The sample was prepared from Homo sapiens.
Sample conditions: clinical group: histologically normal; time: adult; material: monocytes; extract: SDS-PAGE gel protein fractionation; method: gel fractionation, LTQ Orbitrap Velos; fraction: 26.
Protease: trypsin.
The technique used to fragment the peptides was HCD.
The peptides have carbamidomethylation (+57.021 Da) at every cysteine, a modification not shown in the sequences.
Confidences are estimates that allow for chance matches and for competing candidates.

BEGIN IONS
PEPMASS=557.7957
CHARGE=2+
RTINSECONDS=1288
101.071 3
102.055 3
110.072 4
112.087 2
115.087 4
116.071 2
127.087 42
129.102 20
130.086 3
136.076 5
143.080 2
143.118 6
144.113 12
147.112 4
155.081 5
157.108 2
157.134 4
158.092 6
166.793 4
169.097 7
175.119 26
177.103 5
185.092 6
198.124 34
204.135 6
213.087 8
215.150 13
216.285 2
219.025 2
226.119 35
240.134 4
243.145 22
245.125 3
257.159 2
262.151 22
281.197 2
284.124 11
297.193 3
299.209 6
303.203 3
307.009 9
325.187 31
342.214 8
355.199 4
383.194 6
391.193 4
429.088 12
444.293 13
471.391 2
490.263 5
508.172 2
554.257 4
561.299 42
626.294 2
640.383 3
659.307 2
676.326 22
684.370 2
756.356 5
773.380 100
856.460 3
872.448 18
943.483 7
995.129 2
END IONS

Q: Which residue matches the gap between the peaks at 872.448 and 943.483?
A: The residue mass of alanine (A) is 71.037, which matches the gap of 71.035.

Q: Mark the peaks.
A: 175.119 = y1 | 262.151 = y2 | 391.193 = y3 | 490.263 = y4 | 561.299 = y5 | 676.326 = y6 | 773.380 = y7 | 872.448 = y8 | 943.483 = y9 | 243.145 = b2 | 342.214 = b3 | 157.108 = y1-H2O | 158.092 = y1-NH3 | 245.125 = y2-NH3 | 756.356 = y7-NH3 | 226.119 = b2-NH3 | 325.187 = b3-NH3 | 144.113 = a1 | 215.150 = a2 | 185.092 = int PD-CO | 213.087 = int PD | 284.124 = int PDA | 383.194 = int AVPD | 102.055 = imm. E | 112.087 = imm. R-NH3

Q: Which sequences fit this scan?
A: (carb)-KAVPDAVESR
Certainty: secure, 99%

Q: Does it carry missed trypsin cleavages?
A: n = 1; after K1.

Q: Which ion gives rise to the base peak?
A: The signal at m/z 773.380 corresponds to y7, namely the last 7 residues (PDAVESR), charge 1+.

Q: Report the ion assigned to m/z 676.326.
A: mz=676.326; ion=y6; description=the last 6 residues (DAVESR), charge 1+

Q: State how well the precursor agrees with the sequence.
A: Calculated m/z 557.7962 implies an error of -0.9 ppm.